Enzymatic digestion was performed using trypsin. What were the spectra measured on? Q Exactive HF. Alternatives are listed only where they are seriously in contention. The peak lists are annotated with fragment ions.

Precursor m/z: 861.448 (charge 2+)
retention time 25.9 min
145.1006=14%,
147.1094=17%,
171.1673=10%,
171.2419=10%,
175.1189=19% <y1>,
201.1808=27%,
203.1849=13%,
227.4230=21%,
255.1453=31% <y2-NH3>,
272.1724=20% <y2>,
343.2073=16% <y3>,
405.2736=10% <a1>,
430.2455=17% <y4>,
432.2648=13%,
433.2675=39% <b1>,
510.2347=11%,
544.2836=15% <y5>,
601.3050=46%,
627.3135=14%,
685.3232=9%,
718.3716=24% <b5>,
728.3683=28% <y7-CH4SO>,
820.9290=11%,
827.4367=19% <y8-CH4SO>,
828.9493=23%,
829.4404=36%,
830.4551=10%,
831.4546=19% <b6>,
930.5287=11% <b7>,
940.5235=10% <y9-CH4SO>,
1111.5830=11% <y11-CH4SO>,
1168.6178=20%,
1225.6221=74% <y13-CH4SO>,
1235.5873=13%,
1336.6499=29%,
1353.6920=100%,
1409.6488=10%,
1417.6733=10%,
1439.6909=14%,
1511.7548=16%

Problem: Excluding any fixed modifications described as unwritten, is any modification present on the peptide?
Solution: Yes. Mods: an iTRAQ 8-plex tag on the N-terminus and oxidation on M9.

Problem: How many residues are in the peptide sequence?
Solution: It has 14 residues.

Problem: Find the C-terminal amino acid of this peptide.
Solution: Residue: arginine (R).

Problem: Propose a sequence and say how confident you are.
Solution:
- (+304.21)-QGGGNLVTM(+15.99)NSAPR - 0.99

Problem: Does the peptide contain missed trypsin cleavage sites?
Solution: No site was missed.

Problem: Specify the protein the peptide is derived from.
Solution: Amine oxidase (LOC102170459, A0A452G0A7), residues 202 to 215.

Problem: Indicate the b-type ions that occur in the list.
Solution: b1, b5, b6 and b7.